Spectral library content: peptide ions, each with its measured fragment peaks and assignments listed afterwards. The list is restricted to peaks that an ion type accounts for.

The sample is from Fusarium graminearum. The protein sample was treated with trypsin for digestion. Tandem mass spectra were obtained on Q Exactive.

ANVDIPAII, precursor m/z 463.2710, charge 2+
70.0660: 9 [imm P]
72.0816: 2 [imm V]
86.0973: 100 [imm L/I]
132.1024: 31 [y1]
141.1024: 3 [internal PA-CO]
157.1341: 1 [internal AI-CO]
158.0931: 1 [a2]
169.0616: 3 [b2-NH3]
169.0977: 15 [internal PA]
185.1290: 2 [internal AI]
186.0879: 16 [b2]
186.1228: 1 [internal NV-CO]
201.1250: 1 [internal DI-CO]
214.1189: 2 [internal NV]
229.1183: 1 [internal DI]
245.1867: 7 [y2]
282.1819: 7 [internal IPA]
285.1566: 3 [b3]
326.1726: 1 [internal DIP]
329.1463: 4 [internal NVD]
383.1553: 3 [b4-NH3]
397.2095: 2 [internal DIPA]
400.1836: 13 [b4]
413.2770: 4 [y4]
442.2288: 1 [internal NVDI]
485.2733: 3 [a5]
513.2686: 8 [b5]
653.3614: 1 [a7]
664.3319: 2 [b7-NH3]
681.3582: 4 [b7]
Confidence: high

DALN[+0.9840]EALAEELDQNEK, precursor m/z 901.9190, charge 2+
129.1021: 4 [y1-H2O]
147.1135: 5 [y1]
157.1337: 4 [internal AL-CO]
159.0770: 13 [a2]
185.1289: 7 [internal AL]
187.0719: 39 [b2]
201.0875: 6 [internal EA]
217.0824: 11 [internal N[+0.9840]E-CO]
229.1184: 4 [internal LN[+0.9840]]
244.0922: 4 [internal DQ]
245.0773: 20 [internal N[+0.9840]E]
300.1569: 18 [b3]
316.1143: 40 [internal N[+0.9840]EA]
330.1305: 5 [internal AEE]
357.1770: 5 [internal LDQ]
358.1638: 16 [internal LN[+0.9840]E]
390.1989: 18 [y3]
429.2002: 20 [internal ALN[+0.9840]E]
500.2436: 15 [y4-H2O]
501.2316: 19 [y4-NH3]
516.2323: 5 [a5]
518.2580: 22 [y4]
526.2147: 6 [b5-H2O]
544.2272: 8 [b5]
597.2541: 9 [b6-H2O]
615.2633: 12 [b6]
633.2870: 32 [y5]
746.3686: 22 [y6]
799.3880: 4 [b8]
858.3795: 5 [y7-NH3]
875.4146: 28 [y7]
986.4404: 9 [y8-H2O]
987.4318: 4 [y8-NH3]
1004.4570: 45 [y8]
1075.4928: 100 [y9]
1188.5791: 47 [y10]
1259.6130: 64 [y11]
1388.6591: 11 [y12]
1486.6685: 5 [y13-NH3]
1503.6830: 35 [y13]
Confidence: high

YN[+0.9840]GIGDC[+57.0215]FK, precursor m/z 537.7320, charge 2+
84.0817: 4 [imm K-NH3]
86.0972: 25 [imm L/I]
120.0813: 5 [imm F]
129.1028: 5 [y1-H2O]
130.0865: 3 [y1-NH3]
133.0438: 2 [imm C(cam)]
136.0761: 100 [imm Y]
147.1131: 3 [y1]
173.0558: 1 [internal N[+0.9840]G]
262.0714: 2 [b2-NH3]
279.0975: 4 [b2]
286.1406: 2 [internal N[+0.9840]GI]
294.1835: 4 [y2]
333.0859: 5 [internal GDC[+57.0215]]
336.1197: 2 [b3]
343.1621: 1 [internal N[+0.9840]GIG]
454.2128: 10 [y3]
480.1524: 1 [internal GDC[+57.0215]F]
569.2410: 3 [y4]
626.2625: 21 [y5]
739.3500: 5 [y6]
796.3678: 10 [y7]
893.3866: 3 [y8-H2O]
911.3990: 16 [y8]
Confidence: high